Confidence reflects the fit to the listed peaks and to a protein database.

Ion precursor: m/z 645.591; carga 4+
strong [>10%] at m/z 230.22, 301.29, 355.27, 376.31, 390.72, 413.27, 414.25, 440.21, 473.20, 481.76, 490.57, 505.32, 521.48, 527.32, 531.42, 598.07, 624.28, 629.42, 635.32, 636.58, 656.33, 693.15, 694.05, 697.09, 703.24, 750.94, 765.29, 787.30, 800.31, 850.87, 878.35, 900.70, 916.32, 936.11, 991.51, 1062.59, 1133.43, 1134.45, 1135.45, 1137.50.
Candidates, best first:
* [+229.1629]-GADVHAVTVDGWTPLHSAC[+57.0215]K[+229.1629], near certain
Modifications: a TMT 6/10/11-plex tag on the N-terminus, carbamidomethylation on C19 and a TMT 6/10/11-plex tag on K20
Molecular formula: C108[13C]8H181N29[15N]2O33S
Intensity explained: 39%
Bonds covered: 11 of 19
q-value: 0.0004
From protein: Ankyrin repeat domain-containing protein 49 (Ankrd49, Q8VE42)
Location: 130-149
Protein's organism: Mus musculus
Residues the ladder does not order: A2-D3, V4-H5, G11-T13, P14-H16, S17-C19
Peak identities: 376.31 y1; 521.48 y7++; 750.94 y11++; 800.31 y12++; 850.87 y13++; 900.70 y14++; 936.11 y15++; 703.24 y17+++; 765.29 y19+++; 473.20 b3; 355.27 b5++; 390.72 b6++; 440.21 b7++; 598.07 b10++; 629.42 b16+++

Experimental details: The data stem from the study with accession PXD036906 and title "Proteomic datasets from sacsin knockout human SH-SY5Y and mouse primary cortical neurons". Sample source (organism): Mus musculus. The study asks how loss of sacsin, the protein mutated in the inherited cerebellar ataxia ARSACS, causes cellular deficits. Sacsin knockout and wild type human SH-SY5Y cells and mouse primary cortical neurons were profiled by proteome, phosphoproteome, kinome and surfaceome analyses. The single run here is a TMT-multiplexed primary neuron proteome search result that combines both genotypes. The proteins had been digested by trypsin. The fragmentation method was CID. Fragment m/z values are accurate only to about 0.5.